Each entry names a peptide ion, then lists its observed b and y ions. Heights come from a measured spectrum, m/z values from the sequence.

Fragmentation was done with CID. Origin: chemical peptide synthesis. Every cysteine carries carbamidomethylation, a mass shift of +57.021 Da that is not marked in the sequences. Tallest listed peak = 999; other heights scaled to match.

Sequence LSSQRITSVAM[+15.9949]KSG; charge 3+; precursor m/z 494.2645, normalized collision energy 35
163.071 ... 14 "y2",
201.123 ... 138 "b2",
255.123 ... 49 "y5^2",
286.661 ... 19 "b5^2",
288.155 ... 6 "b3",
291.166 ... 28 "y3",
304.657 ... 65 "y6^2",
343.203 ... 72 "b6^2",
348.173 ... 94 "y7^2",
393.727 ... 218 "b7^2",
398.697 ... 68 "y8^2",
416.214 ... 27 "b4",
437.243 ... 88 "b8^2",
438.202 ... 199 "y4",
455.239 ... 39 "y9^2",
486.777 ... 71 "b9^2",
509.239 ... 513 "y5",
522.296 ... 68 "b10^2",
533.290 ... 52 "y10^2",
572.315 ... 47 "b5",
595.814 ... 16 "b11^2",
597.319 ... 122 "y11^2",
608.307 ... 170 "y6",
640.835 ... 999 "y12^2",
659.861 ... 70 "b12^2",
684.351 ... 698 "y13^2",
685.399 ... 155 "b6",
695.339 ... 320 "y7",
703.377 ... 82 "b13^2",
786.447 ... 65 "b7",
796.387 ... 103 "y8",
873.479 ... 40 "b8",
909.471 ... 3 "y9",
972.547 ... 20 "b9",
1043.584 ... 1 "b10",
1065.572 ... 1 "y10",
1190.620 ... 1 "b11"

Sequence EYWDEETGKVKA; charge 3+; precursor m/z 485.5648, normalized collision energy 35
159.113 ... 87 "y3^2",
218.150 ... 22 "y2",
223.160 ... 7 "y4^2",
251.671 ... 26 "y5^2",
293.113 ... 21 "b2",
302.195 ... 148 "y6^2",
317.218 ... 17 "y3",
366.716 ... 508 "y7^2",
431.237 ... 668 "y8^2",
445.313 ... 22 "y4",
479.193 ... 161 "b3",
488.751 ... 129 "y9^2",
502.335 ... 37 "y5",
581.791 ... 999 "y10^2",
594.219 ... 9 "b4",
603.382 ... 100 "y6",
619.272 ... 7 "b10^2",
663.322 ... 13 "y11^2",
683.320 ... 31 "b11^2",
723.262 ... 3 "b5",
732.425 ... 38 "y7",
852.305 ... 5 "b6",
861.468 ... 1 "y8",
953.352 ... 1 "b7"

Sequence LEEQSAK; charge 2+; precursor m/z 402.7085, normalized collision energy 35
147.113 ... 32 "y1",
217.124 ... 6 "y4^2",
218.150 ... 12 "y2",
243.134 ... 397 "b2",
305.182 ... 32 "y3",
346.167 ... 21 "y6^2",
372.177 ... 43 "b3",
433.241 ... 73 "y4",
500.235 ... 18 "b4",
562.283 ... 999 "y5",
587.267 ... 12 "b5",
658.304 ... 53 "b6",
691.326 ... 183 "y6"

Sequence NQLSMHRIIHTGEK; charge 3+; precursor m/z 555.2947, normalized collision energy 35
167.092 ... 2 "y3^2",
243.109 ... 28 "b2",
276.155 ... 32 "y2",
286.145 ... 9 "y5^2",
333.177 ... 31 "y3",
342.687 ... 9 "y6^2",
356.166 ... 6 "b6^2",
356.193 ... 6 "b3",
399.229 ... 18 "y7^2",
434.216 ... 54 "b7^2",
434.225 ... 54 "y4",
443.225 ... 19 "b4",
477.280 ... 48 "y8^2",
490.758 ... 77 "b8^2",
545.809 ... 999 "y9^2",
547.300 ... 398 "b9^2",
571.283 ... 26 "y5",
574.265 ... 12 "b5",
611.330 ... 32 "y10^2",
615.830 ... 29 "b10^2",
654.846 ... 33 "y11^2",
666.354 ... 52 "b11^2",
684.367 ... 37 "y6",
694.864 ... 73 "b12^2",
711.324 ... 31 "b6",
711.388 ... 31 "y12^2",
759.386 ... 130 "b13^2",
775.417 ... 29 "y13^2",
797.452 ... 10 "y7",
867.425 ... 10 "b7",
953.553 ... 7 "y8",
980.509 ... 37 "b8",
1090.612 ... 1 "y9",
1093.594 ... 3 "b9",
1331.700 ... 1 "b11"

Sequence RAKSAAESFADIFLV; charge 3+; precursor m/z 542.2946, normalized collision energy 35
228.146 ... 4 "b2",
231.170 ... 76 "y2",
293.177 ... 1 "b6^2",
356.240 ... 1 "b3",
357.698 ... 4 "b7^2",
378.239 ... 26 "y3",
401.214 ... 1 "b8^2",
443.272 ... 5 "b4",
474.749 ... 5 "b9^2",
491.323 ... 9 "y4",
510.267 ... 14 "b10^2",
514.310 ... 55 "b5",
567.781 ... 18 "b11^2",
585.347 ... 1 "b6",
606.350 ... 2 "y5",
624.323 ... 164 "b12^2",
677.387 ... 3 "y6",
697.857 ... 999 "b13^2",
714.389 ... 3 "b7",
734.888 ... 2 "y14^2",
754.399 ... 664 "b14^2",
801.421 ... 1 "b8",
824.455 ... 1 "y7",
911.487 ... 1 "y8",
948.490 ... 1 "b9",
1040.530 ... 1 "y9",
1247.638 ... 1 "b12"

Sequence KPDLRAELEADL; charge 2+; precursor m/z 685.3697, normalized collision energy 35
226.155 ... 53 "b2",
247.129 ... 14 "y2",
318.166 ... 8 "y3",
341.182 ... 72 "b3",
341.206 ... 72 "b6^2",
447.209 ... 14 "y4",
454.266 ... 32 "b4",
462.269 ... 57 "b8^2",
515.282 ... 11 "y9^2",
526.790 ... 156 "b9^2",
560.293 ... 18 "y5",
562.309 ... 281 "b10^2",
610.367 ... 134 "b5",
619.822 ... 999 "b11^2",
621.322 ... 140 "y11^2",
681.404 ... 1 "b6",
689.335 ... 2 "y6",
760.372 ... 7 "y7",
810.447 ... 78 "b7",
916.473 ... 27 "y8",
923.531 ... 62 "b8",
1029.557 ... 189 "y9",
1052.573 ... 49 "b9",
1123.611 ... 28 "b10",
1144.584 ... 123 "y10",
1238.638 ... 8 "b11",
1241.637 ... 107 "y11"

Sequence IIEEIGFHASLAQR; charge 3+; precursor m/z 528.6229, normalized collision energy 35
152.092 ... 1 "y2^2",
175.119 ... 6 "y1",
227.175 ... 59 "b2",
244.153 ... 1 "y4^2",
303.178 ... 3 "y2",
323.188 ... 2 "y6^2",
356.218 ... 14 "b3",
374.215 ... 8 "y3",
391.717 ... 7 "y7^2",
465.251 ... 23 "y8^2",
470.250 ... 12 "b8^2",
485.261 ... 23 "b4",
487.299 ... 9 "y4",
493.762 ... 82 "y9^2",
505.769 ... 13 "b9^2",
549.285 ... 7 "b10^2",
550.304 ... 48 "y10^2",
574.331 ... 6 "y5",
598.345 ... 19 "b5",
605.827 ... 20 "b11^2",
614.825 ... 78 "y11^2",
645.368 ... 8 "y6",
655.366 ... 13 "b6",
679.347 ... 999 "y12^2",
705.375 ... 5 "b13^2",
735.889 ... 99 "y13^2",
782.427 ... 4 "y7",
802.435 ... 3 "b7",
929.495 ... 1 "y8",
939.493 ... 1 "b8",
986.517 ... 1 "y9",
1010.531 ... 1 "b9",
1097.563 ... 1 "b10",
1099.601 ... 1 "y10"

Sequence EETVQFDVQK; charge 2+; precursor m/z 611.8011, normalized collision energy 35
259.092 ... 33 "b2",
275.171 ... 41 "y2",
360.140 ... 22 "b3",
374.240 ... 60 "y3",
382.701 ... 13 "y6^2",
432.235 ... 30 "y7^2",
459.209 ... 37 "b4",
482.759 ... 77 "y8^2",
489.267 ... 367 "y4",
547.280 ... 7 "y9^2",
587.267 ... 39 "b5",
636.335 ... 671 "y5",
734.336 ... 30 "b6",
764.394 ... 999 "y6",
849.362 ... 26 "b7",
863.462 ... 102 "y7",
948.431 ... 22 "b8",
964.510 ... 165 "y8",
1076.490 ... 38 "b9",
1093.552 ... 1 "y9"

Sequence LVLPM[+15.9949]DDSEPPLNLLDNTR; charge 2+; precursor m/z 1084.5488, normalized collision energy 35
326.244 ... 2 "b3",
390.210 ... 39 "y3",
423.297 ... 1 "b4",
505.237 ... 39 "y4",
528.296 ... 3 "y9^2",
570.332 ... 4 "b5",
576.822 ... 5 "y10^2",
618.321 ... 45 "y5",
641.344 ... 3 "y11^2",
685.359 ... 17 "b6",
731.405 ... 45 "y6",
742.373 ... 3 "y13^2",
799.886 ... 3 "y14^2",
800.386 ... 20 "b7",
845.448 ... 59 "y7",
873.404 ... 6 "y15^2",
887.418 ... 16 "b8",
921.931 ... 999 "y16^2",
958.532 ... 9 "y8",
978.473 ... 383 "y17^2",
1016.461 ... 260 "b9",
1028.007 ... 9 "y18^2",
1055.584 ... 34 "y9",
1113.513 ... 10 "b10",
1152.637 ... 652 "y10",
1210.566 ... 2 "b11",
1281.680 ... 33 "y11",
1323.650 ... 28 "b12",
1368.712 ... 50 "y12",
1437.693 ... 8 "b13",
1483.739 ... 34 "y13",
1550.777 ... 17 "b14",
1598.766 ... 17 "y14",
1663.861 ... 26 "b15",
1745.801 ... 4 "y15",
1778.888 ... 15 "b16",
1842.854 ... 25 "y16",
1892.931 ... 2 "b17",
1955.938 ... 3 "y17",
1993.979 ... 3 "b18"

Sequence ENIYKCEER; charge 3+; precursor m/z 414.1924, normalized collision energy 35
175.119 ... 12 "y1",
217.106 ... 3 "y3^2",
244.093 ... 12 "b2",
297.121 ... 56 "y4^2",
304.162 ... 64 "y2",
357.177 ... 12 "b3",
361.169 ... 999 "y5^2",
404.687 ... 49 "b6^2",
433.204 ... 105 "y3",
442.700 ... 867 "y6^2",
469.208 ... 4 "b7^2",
499.242 ... 170 "y7^2",
520.240 ... 11 "b4",
533.729 ... 6 "b8^2",
556.264 ... 16 "y8^2",
593.235 ... 28 "y4",
648.335 ... 4 "b5",
721.330 ... 1 "y5",
997.477 ... 1 "y7",
1066.451 ... 1 "b8"

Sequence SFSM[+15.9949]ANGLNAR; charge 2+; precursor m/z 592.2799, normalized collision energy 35
175.119 ... 27 "y1",
235.108 ... 116 "b2",
246.156 ... 90 "y2",
265.656 ... 1 "y5^2",
322.140 ... 54 "b3",
358.196 ... 4 "y7^2",
360.199 ... 367 "y3",
431.714 ... 57 "y8^2",
469.175 ... 68 "b4",
473.283 ... 99 "y4",
475.230 ... 999 "y9^2",
530.305 ... 385 "y5",
540.212 ... 159 "b5",
548.764 ... 69 "y10^2",
644.347 ... 433 "y6",
654.255 ... 114 "b6",
711.277 ... 20 "b7",
715.385 ... 452 "y7",
824.361 ... 92 "b8",
862.420 ... 140 "y8",
938.404 ... 62 "b9",
949.452 ... 350 "y9",
1009.441 ... 51 "b10",
1096.520 ... 1 "y10"

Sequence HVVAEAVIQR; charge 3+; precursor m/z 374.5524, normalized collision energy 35
119.071 ... 1 "b2^2",
152.092 ... 3 "y2^2",
175.119 ... 645 "y1",
204.124 ... 2 "b4^2",
208.634 ... 201 "y3^2",
237.135 ... 18 "b2",
258.169 ... 183 "y4^2",
293.687 ... 169 "y5^2",
303.178 ... 301 "y2",
304.164 ... 209 "b6^2",
336.203 ... 224 "b3",
353.698 ... 773 "b7^2",
358.208 ... 245 "y6^2",
407.240 ... 46 "b4",
410.240 ... 249 "b8^2",
416.262 ... 999 "y3",
443.261 ... 34 "y8^2",
474.269 ... 69 "b9^2",
515.330 ... 135 "y4",
536.283 ... 127 "b5",
586.367 ... 71 "y5",
607.320 ... 379 "b6",
706.388 ... 150 "b7",
715.410 ... 2 "y6",
819.472 ... 7 "b8"

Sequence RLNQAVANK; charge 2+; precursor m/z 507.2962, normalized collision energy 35
147.113 ... 91 "y1",
216.134 ... 28 "y4^2",
261.156 ... 135 "y2",
270.192 ... 17 "b2",
292.169 ... 115 "b5^2",
332.193 ... 337 "y3",
341.703 ... 105 "b6^2",
377.222 ... 52 "b7^2",
384.235 ... 110 "b3",
429.246 ... 293 "y8^2",
431.261 ... 127 "y4",
434.243 ... 138 "b8^2",
502.298 ... 11 "y5",
512.294 ... 99 "b4",
583.331 ... 384 "b5",
630.357 ... 89 "y6",
682.399 ... 999 "b6",
744.400 ... 21 "y7",
753.437 ... 783 "b7",
857.484 ... 47 "y8",
867.480 ... 441 "b8"

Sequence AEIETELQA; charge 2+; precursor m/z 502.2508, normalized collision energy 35
201.087 ... 148 "b2",
218.114 ... 102 "y2",
314.171 ... 179 "b3",
331.198 ... 402 "y3",
443.214 ... 999 "b4",
460.240 ... 273 "y4",
544.261 ... 316 "b5",
561.288 ... 285 "y5",
673.304 ... 593 "b6",
690.330 ... 78 "y6",
786.388 ... 290 "b7",
803.415 ... 81 "y7",
914.447 ... 188 "b8",
932.457 ... 2 "y8"